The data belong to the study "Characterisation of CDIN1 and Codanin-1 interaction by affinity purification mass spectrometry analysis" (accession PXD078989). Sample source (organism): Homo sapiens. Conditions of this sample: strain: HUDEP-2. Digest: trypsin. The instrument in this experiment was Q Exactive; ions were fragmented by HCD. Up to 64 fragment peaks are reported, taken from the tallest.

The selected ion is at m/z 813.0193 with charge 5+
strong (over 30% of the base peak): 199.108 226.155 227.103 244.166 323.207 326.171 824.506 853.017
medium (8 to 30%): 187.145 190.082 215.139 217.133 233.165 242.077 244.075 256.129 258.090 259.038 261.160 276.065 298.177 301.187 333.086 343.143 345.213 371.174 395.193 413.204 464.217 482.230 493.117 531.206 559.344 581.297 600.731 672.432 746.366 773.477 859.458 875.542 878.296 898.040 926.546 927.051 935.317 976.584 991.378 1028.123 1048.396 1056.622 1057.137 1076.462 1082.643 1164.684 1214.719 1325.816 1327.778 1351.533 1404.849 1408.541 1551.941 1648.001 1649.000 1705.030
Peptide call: DC(cam)GC(cam)K(cam)PC(cam)IC(cam)TVPEVSSVFIFPPKPKDVLTITLTPK - 30%
Peak identities: y2 at 244.17, y3 at 345.21, y5 at 559.34, y6 at 672.43, y7 at 773.48, y15 at 1648.00, y15(2+) at 824.51, y16(2+) at 898.04, y18(2+) at 1028.12, y21(2+) at 1164.68, b2 at 276.07, b3 at 333.09, b4 at 493.12, b7 at 935.32, b8 at 1048.40, b11 at 1408.54, y2-H2O at 226.16, y10-H2O at 1082.64, internal TVP at 298.18, internal PPK at 323.21, internal VPE at 326.17, internal PC(cam)I at 371.17, internal PEVS at 413.20, internal PC(cam)IC(cam) at 531.21, y15 M+1 at 1649.00